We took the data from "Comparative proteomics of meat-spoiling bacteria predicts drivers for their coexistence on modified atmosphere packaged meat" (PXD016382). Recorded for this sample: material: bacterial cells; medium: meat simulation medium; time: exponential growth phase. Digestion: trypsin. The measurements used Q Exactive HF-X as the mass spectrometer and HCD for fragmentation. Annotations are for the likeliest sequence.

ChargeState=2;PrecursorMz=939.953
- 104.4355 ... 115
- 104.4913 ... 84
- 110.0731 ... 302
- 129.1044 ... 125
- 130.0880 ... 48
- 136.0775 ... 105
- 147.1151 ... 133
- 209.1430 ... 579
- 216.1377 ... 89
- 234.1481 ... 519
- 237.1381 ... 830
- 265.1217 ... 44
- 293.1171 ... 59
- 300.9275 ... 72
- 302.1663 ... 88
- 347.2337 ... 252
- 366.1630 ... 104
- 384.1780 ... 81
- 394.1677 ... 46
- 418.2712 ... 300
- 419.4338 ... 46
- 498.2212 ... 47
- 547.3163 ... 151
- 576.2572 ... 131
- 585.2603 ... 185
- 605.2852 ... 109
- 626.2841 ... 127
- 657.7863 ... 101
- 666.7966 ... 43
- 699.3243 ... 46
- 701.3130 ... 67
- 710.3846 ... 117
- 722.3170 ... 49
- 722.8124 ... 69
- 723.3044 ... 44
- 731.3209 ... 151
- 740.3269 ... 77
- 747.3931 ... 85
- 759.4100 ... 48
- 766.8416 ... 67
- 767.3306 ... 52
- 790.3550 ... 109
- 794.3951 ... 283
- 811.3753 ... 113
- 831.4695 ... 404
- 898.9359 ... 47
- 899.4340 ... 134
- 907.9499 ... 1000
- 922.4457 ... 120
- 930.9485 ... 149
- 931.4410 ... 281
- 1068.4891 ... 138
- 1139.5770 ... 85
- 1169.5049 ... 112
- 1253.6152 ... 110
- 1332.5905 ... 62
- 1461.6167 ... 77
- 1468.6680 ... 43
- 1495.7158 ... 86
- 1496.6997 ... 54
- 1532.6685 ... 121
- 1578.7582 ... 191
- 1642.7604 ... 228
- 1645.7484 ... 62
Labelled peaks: 110.0731 -> imm(H), 129.1044 -> y1-H2O, 130.0880 -> y1-NH3, 136.0775 -> imm(Y), 147.1151 -> y1, 209.1430 -> a2, 216.1377 -> y2-H2O, 234.1481 -> y2, 237.1381 -> b2, 265.1217 -> internal-TY, 293.1171 -> internal-YE, 347.2337 -> y3, 366.1630 -> b3-H2O, 384.1780 -> b3, 394.1677 -> internal-TYE, 418.2712 -> y4, 498.2212 -> b4, 547.3163 -> y5, 576.2572 -> b10-H2O++, 585.2603 -> b10++, 626.2841 -> b5, 657.7863 -> b11-H2O++, 666.7966 -> b11++, 710.3846 -> y6, 722.3170 -> b6-H2O, 722.8124 -> b12-NH3++, 723.3044 -> b6-NH3, 731.3209 -> b12++, 740.3269 -> b6, 766.8416 -> b13++, 794.3951 -> y7-NH3, 811.3753 -> b7, 907.9499 -> p-CH4SO++, 930.9485 -> p-H2O++, 931.4410 -> p-NH3++, 1139.5770 -> y10, 1169.5049 -> b10, 1253.6152 -> y11, 1332.5905 -> b11, 1461.6167 -> b12, 1468.6680 -> b13-CH4SO, 1495.7158 -> y13, 1532.6685 -> b13, 1578.7582 -> y14-CH4SO, 1642.7604 -> y14, 1645.7484 -> b14
Top hit: HVM(ox)NQNAEQTYEALSK - 0.99
Mods: oxidation on M3
Chemical formula: C78H123N23O29S
Cleavages seen: 12 of 15
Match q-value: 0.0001
Order not fixed by the main ion series: H1-V2, E8-T10